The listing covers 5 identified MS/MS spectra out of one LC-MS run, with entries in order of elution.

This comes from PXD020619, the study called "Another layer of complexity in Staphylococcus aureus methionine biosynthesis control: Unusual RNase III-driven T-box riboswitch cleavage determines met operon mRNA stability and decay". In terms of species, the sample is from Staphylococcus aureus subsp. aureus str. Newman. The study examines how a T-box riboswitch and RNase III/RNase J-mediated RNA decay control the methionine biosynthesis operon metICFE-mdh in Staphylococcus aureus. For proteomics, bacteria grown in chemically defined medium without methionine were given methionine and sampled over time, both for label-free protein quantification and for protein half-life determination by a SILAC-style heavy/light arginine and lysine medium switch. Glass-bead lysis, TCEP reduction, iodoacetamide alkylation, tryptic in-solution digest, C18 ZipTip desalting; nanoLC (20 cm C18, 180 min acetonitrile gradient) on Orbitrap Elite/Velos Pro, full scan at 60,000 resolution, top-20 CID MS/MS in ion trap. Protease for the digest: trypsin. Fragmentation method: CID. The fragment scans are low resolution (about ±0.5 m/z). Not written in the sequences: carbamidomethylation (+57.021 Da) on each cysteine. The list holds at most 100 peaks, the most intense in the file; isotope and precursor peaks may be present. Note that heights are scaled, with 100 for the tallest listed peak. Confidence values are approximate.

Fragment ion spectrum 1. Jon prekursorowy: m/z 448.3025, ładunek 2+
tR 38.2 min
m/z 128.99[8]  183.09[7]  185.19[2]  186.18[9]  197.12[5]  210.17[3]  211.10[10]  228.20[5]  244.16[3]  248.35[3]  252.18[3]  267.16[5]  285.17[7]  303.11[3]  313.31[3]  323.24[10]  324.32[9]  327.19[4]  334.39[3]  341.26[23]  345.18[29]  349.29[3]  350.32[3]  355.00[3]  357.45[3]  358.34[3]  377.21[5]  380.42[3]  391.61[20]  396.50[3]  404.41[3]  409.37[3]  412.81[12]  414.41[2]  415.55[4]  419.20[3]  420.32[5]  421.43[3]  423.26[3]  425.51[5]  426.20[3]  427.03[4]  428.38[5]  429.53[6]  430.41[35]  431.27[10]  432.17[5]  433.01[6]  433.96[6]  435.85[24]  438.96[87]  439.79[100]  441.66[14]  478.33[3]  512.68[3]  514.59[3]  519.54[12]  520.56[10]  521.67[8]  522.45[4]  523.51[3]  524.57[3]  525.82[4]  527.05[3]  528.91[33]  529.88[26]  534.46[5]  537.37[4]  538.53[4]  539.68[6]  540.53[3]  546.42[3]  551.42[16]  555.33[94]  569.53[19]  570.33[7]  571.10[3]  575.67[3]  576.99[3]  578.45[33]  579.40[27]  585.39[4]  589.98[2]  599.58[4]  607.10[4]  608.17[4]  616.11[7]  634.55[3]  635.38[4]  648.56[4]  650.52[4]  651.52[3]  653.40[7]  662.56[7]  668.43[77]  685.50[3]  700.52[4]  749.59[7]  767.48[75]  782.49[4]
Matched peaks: 345.18 [y3], 555.33 [y5], 668.43 [y6], 767.48 [y7], 228.20 [b2], 341.26 [b3], 551.42 [b5], 327.19 [y3-H2O], 537.37 [y5-H2O], 210.17 [b2-H2O], 211.10 [b2-NH3], 323.24 [b3-H2O], 420.32 [b4-H2O], 313.31 [a3], 438.96 [precursor-H2O^2+]
Top candidate: KVIPIPTK
Estimated probability: 0.99
Next best: n/a
Elemental formula: C43H78N10O10
Precursor mass error: +0.2 ppm
Share of listed intensity explained: 40%
Protein: 5-methyltetrahydrofolate-homocysteine methyltransferase (metH, A0A0H3KAS5)

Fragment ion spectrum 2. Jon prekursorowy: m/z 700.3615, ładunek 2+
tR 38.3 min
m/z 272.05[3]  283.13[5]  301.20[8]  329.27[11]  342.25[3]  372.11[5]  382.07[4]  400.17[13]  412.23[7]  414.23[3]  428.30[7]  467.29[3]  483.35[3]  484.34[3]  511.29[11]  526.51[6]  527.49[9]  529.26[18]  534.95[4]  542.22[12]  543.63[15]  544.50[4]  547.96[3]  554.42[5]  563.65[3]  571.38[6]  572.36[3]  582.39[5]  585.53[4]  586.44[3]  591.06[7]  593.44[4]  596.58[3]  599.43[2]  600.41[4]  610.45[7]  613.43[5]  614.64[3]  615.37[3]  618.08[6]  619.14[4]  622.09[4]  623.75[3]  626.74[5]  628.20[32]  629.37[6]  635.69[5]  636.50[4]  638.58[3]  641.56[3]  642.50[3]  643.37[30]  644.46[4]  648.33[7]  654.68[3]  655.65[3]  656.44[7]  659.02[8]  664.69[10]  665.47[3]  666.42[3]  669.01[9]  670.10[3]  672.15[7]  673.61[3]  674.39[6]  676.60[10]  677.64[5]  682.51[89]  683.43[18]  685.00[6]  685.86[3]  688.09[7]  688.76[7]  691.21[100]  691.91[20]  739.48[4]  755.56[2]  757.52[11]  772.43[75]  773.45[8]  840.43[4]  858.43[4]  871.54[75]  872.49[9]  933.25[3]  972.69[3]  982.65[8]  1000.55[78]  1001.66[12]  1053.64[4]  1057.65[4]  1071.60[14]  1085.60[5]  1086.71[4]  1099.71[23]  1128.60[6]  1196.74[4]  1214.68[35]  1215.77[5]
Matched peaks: 329.27 [y3], 428.30 [y4], 542.22 [y5], 643.37 [y6], 772.43 [y7], 871.54 [y8], 1000.55 [y9], 1099.71 [y10], 1214.68 [y11], 301.20 [b3], 400.17 [b4], 529.26 [b5], 628.20 [b6], 757.52 [b7], 858.43 [b8], 1071.60 [b10], 1128.60 [b11], 283.13 [b3-H2O], 511.29 [b5-H2O], 610.45 [b6-H2O], 739.48 [b7-H2O], 840.43 [b8-H2O], 1053.64 [b10-H2O], 600.41 [a6], 691.21 [precursor-H2O^2+], 629.37 [b6 13C], 644.46 [y6 13C], 773.45 [y7 13C], 872.49 [y8 13C], 1001.66 [y9 13C], 1215.77 [y11 13C]
Top candidate: GKDVEVETNVGPR
Estimated probability: 0.99
Next best: n/a
Elemental formula: C58H98N18O22
Precursor mass error: -1.3 ppm
Share of listed intensity explained: 59%
Protein: Peptidase M20 dimerisation domain-containing protein (NWMN_0047, A0A0H3K5J0)

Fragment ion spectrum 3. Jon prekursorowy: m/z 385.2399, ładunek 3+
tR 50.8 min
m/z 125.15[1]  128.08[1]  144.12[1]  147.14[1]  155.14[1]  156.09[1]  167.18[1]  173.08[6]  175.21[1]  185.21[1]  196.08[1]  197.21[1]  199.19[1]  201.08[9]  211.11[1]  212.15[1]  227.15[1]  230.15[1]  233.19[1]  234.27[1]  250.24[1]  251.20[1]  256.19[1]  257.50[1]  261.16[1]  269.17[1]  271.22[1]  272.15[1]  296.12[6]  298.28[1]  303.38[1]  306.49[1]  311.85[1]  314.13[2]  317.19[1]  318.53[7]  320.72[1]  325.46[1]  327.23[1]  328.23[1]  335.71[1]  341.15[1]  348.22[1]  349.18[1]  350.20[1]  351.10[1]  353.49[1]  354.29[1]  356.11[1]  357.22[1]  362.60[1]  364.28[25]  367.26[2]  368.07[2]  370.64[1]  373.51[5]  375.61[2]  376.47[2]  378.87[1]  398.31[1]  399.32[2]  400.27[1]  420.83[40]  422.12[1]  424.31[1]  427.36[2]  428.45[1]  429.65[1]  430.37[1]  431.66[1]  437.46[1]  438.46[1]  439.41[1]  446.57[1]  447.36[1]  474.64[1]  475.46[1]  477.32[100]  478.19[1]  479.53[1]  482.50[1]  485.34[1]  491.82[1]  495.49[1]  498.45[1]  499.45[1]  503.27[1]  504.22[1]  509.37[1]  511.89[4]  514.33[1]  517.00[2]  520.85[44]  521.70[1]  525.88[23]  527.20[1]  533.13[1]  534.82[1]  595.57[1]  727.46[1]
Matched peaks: 364.28 [y7^2+], 420.83 [y8^2+], 477.32 [y9^2+], 318.53 [y9^3+], 520.85 [y10^2+], 201.08 [b2], 511.89 [y10-H2O^2+], 296.12 [b3-H2O], 173.08 [a2]
Top candidate: LSIIGRPNVGK
Estimated probability: 0.90
Next best: n/a
Elemental formula: C51H92N16O14
Precursor mass error: -0.0 ppm
Share of listed intensity explained: 74%
Protein: GTPase Der (der, A6QH24)

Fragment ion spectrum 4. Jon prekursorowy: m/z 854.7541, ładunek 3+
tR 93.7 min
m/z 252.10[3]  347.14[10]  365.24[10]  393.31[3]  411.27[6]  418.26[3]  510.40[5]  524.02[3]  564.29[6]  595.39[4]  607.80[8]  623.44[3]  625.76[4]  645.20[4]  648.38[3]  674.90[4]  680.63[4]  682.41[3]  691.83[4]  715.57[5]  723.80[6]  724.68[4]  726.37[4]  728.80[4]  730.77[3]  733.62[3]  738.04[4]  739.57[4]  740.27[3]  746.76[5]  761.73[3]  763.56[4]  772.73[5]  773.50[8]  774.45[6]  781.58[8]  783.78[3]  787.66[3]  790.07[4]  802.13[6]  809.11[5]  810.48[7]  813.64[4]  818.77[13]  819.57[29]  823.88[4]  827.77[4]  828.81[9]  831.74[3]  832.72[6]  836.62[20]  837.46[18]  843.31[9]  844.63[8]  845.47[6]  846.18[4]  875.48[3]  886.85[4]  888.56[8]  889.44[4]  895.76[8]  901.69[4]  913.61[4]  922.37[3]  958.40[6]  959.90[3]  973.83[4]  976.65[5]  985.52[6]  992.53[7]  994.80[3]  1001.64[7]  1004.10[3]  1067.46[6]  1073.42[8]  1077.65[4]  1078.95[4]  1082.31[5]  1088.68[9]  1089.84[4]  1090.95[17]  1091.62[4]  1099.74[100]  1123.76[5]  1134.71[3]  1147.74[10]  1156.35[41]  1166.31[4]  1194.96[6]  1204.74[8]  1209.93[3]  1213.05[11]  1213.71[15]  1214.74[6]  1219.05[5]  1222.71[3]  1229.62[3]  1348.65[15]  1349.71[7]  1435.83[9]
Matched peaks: 418.26 [y3], 773.50 [y6], 888.56 [y7], 1088.68 [y9], 1348.65 [y11], 674.90 [y11^2+], 1435.83 [y12], 844.63 [y14^2+], 901.69 [y15^2+], 1099.74 [y19^2+], 1156.35 [y20^2+], 1213.05 [y21^2+], 365.24 [b3], 648.38 [b6], 875.48 [b8], 607.80 [b11^2+], 738.04 [b13^2+], 781.58 [b14^2+], 889.44 [y7 13C], 1089.84 [y9 13C], 1349.71 [y11 13C]
Top candidate: HNIPVSINHDSPYSIDQNLWGR
Estimated probability: 0.99
Next best: n/a
Elemental formula: C113H168N34O35
Precursor mass error: -0.3 ppm
Share of listed intensity explained: 37%
Protein: Argininosuccinate synthase (argG, A6QFH2)

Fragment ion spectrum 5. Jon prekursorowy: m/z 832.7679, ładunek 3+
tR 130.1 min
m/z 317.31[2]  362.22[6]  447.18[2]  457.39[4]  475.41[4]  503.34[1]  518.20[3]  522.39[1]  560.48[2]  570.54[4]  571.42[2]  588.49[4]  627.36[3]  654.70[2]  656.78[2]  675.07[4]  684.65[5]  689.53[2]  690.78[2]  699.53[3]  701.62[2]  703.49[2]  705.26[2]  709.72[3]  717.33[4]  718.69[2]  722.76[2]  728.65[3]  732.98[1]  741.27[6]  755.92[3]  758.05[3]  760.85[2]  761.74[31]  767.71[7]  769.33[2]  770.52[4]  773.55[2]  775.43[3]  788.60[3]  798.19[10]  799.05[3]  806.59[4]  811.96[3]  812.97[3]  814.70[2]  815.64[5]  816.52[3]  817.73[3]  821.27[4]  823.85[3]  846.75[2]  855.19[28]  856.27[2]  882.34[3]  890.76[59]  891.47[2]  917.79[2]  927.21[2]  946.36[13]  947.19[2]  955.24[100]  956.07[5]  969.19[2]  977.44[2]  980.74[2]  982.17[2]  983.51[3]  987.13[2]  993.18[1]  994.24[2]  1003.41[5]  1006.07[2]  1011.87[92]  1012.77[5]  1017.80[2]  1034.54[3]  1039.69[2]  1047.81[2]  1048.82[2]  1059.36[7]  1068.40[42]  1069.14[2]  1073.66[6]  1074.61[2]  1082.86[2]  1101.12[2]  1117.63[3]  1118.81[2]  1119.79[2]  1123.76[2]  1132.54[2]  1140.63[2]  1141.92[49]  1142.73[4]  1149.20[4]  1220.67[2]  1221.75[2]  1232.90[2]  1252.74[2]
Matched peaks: 1034.54 [y9], 1252.74 [y11], 798.19 [y14^2+], 855.19 [y15^2+], 890.76 [y16^2+], 955.24 [y17^2+], 1011.87 [y18^2+], 1068.40 [y19^2+], 1141.92 [y20^2+], 761.74 [y20^3+], 362.22 [b3], 475.41 [b4], 588.49 [b5], 717.33 [b6], 788.60 [b7]
Top candidate: TLFLLEANNLDFASTKEELEAK
Estimated probability: 0.99
Next best: n/a
Elemental formula: C112H178N26O38
Precursor mass error: +0.9 ppm
Share of listed intensity explained: 65%
Protein: Uncharacterized protein (NWMN_0115, A0A0H3K6D1)